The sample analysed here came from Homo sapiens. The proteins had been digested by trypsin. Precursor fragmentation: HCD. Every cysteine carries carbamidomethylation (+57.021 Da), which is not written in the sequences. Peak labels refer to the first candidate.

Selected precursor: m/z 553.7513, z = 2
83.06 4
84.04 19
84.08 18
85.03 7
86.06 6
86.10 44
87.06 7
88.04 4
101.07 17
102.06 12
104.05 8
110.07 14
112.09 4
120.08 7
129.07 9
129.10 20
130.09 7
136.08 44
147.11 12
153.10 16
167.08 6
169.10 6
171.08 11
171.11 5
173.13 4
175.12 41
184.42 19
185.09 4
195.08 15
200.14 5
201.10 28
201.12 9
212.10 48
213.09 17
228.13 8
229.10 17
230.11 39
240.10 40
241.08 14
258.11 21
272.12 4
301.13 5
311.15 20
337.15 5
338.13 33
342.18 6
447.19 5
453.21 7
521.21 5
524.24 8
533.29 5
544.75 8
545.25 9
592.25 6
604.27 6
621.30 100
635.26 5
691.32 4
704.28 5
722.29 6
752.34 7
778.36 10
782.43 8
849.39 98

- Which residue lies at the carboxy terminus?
  Arginine, written R.

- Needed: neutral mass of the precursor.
  Result 1105.488 Da; calc: (m/z − 1.00728) × 2.

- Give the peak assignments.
  175.12 y1, 453.21 y3, 524.24 y4, 621.30 y5, 311.15 y5^2+, 752.34 y6, 849.39 y7, 258.11 b2, 604.27 y5-17, 240.10 b2-18, 241.08 b2-17, 337.15 b3-18, 338.13 b3-17, 101.07 a1, 230.11 a2, 544.75 parent-18^2+, 169.10 PA internal, 201.10 PM-28 internal, 229.10 PM internal, 447.19 PAYD internal, 84.04 E-18 immonium, 88.04 D immonium, 102.06 E immonium, 104.05 M immonium, 112.09 R-17 immonium, 136.08 Y immonium, 545.25 parent-18^2+ 13C

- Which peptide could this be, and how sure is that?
  1) QEPMPAYDR	high, 99%

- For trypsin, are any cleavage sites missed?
  No missed sites.